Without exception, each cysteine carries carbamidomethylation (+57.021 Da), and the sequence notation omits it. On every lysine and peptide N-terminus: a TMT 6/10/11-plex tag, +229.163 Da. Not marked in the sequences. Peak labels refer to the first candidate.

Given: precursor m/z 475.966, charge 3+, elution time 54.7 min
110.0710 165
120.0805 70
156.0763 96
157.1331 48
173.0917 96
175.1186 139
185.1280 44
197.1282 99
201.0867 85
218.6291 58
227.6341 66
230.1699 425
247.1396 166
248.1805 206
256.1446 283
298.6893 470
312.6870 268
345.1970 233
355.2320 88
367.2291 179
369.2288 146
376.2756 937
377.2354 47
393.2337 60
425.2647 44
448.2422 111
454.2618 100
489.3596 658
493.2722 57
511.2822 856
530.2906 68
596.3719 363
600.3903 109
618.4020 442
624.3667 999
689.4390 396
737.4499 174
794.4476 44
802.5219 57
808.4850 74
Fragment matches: 110.0710 -> H immonium; 157.1331 -> int. LA-CO; 173.0917 -> int. AE-CO; 185.1280 -> int. LA; 201.0867 -> int. AE; 218.6291 -> b2-H2O^2; 227.6341 -> b2^2; 230.1699 -> cleaved tag; 247.1396 -> b3-H2O^2; 256.1446 -> b3^2; 312.6870 -> b4^2; 355.2320 -> int. GLLA; 367.2291 -> b1; 369.2288 -> b5^2; 376.2756 -> y1; 454.2618 -> b2; 489.3596 -> y2; 493.2722 -> b3-H2O; 511.2822 -> b3; 596.3719 -> a4; 600.3903 -> y3-H2O; 618.4020 -> y3; 624.3667 -> b4; 689.4390 -> y4; 737.4499 -> b5; 802.5219 -> y5; 808.4850 -> b6
Potential peptides: {"HSGLLAELK": "99%"}
PTMs: only the fixed ones; Share of listed intensity explained: 81%; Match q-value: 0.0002; From protein: HAUS augmin-like complex subunit 5 (Haus5, Q9D786)

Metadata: The study's record names Homo sapiens and Mus musculus. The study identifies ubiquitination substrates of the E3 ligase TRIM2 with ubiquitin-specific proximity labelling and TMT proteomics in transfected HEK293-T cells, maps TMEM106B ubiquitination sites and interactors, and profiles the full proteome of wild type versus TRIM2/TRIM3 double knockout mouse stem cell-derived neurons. Sample conditions: method: TMT isobaric labelling, high pH reversed-phase fractionation, nanoLC-MS/MS DDA; fraction: fraction 3. Enzyme used for proteolysis: trypsin. The data were collected using HCD fragmentation.